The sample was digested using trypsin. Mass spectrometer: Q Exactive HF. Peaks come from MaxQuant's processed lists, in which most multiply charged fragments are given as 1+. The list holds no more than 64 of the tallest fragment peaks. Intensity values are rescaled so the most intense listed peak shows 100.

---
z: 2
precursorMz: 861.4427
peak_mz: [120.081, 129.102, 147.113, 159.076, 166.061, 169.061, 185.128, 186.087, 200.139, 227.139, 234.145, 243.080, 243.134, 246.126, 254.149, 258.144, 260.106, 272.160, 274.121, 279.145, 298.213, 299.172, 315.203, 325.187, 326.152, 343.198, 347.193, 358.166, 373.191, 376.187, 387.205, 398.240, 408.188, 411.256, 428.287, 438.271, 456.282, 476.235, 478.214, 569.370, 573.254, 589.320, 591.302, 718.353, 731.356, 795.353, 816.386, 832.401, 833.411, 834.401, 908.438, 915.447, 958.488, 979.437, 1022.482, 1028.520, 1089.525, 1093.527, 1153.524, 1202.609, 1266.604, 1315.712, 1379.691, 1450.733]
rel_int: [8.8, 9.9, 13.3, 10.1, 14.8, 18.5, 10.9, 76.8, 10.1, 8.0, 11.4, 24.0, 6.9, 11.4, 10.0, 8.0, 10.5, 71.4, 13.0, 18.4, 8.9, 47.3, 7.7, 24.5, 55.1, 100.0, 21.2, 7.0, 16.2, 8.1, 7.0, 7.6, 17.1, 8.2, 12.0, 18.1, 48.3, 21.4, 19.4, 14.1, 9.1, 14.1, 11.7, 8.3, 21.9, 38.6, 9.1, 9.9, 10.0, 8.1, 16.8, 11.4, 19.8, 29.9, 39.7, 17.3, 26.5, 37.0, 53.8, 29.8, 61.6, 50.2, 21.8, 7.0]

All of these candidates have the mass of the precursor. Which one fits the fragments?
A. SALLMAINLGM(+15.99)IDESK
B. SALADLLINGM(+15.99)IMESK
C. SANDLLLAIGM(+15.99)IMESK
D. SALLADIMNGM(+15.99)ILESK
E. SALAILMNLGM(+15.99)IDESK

Candidate E, SALAILMNLGM(+15.99)IDESK. Matching b and y ions: 10 for A, 7 for B, 3 for C, 7 for D and 16 for E.

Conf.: very strong, 99%
Peaks accounted for:
mz,ion
129.102,y1-H2O
147.113,y1
159.076,b2
185.128,internal-AL
234.145,y2
254.149,b3-H2O
272.160,b3
298.213,internal-LAI
315.203,a4
325.187,b4-H2O
343.198,b4
428.287,a5
438.271,b5-H2O
456.282,b5
478.214,y4
569.370,b6
591.302,y5
731.356,y7-CH4SO
795.353,y7
908.438,y8
958.488,y9-CH4SO
1022.482,y9
1089.525,y10-CH4SO
1153.524,y10
1202.609,y11-CH4SO
1266.604,y11
1379.691,y12
1450.733,y13